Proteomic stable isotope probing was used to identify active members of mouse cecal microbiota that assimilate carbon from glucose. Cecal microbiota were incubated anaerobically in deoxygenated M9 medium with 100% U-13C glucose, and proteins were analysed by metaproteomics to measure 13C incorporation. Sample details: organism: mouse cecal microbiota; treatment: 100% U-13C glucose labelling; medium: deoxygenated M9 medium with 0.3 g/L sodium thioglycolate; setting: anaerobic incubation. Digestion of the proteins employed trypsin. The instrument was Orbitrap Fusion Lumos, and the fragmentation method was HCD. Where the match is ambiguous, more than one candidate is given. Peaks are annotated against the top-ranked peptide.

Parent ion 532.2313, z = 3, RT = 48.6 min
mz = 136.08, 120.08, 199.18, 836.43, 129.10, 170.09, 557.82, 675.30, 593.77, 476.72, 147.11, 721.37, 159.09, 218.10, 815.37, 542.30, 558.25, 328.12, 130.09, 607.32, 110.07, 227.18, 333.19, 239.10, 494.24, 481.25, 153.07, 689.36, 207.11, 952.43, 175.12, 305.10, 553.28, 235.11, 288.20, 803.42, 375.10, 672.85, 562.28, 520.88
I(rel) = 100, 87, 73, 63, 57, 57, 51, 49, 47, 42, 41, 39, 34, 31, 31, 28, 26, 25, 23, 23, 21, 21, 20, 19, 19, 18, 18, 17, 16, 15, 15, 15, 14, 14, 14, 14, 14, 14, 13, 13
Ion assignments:
* 147.11 = y1+ +K
* 333.19 = y2+ +W
* 553.28 = y4+ +GY
* 815.37 = y6+ +FD
* 952.43 = y7+ +H
* 476.72 = y7++
* 558.25 = y8++ +Y
* 593.77 = y9++ +A
* 675.30 = y10++ +Y
* 129.10 = y1-H2O+
* 130.09 = y1-NH3+
* 218.10 = a2+
* 207.11 = int YA-CO
* 235.11 = int YA
* 110.07 = imm H
* 120.08 = imm F
* 136.08 = imm Y
* 159.09 = imm W
Best candidate: NMYAYHFDGYWK (99%)
Chemical formula: C77H95N17O19S
Monoisotopic mass: 1593.6711 Da
Error: +0.6 ppm
Matched intensity: 54%
Bond coverage: 8 of 11
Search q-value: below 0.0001
Observed mass: 1593.672 Da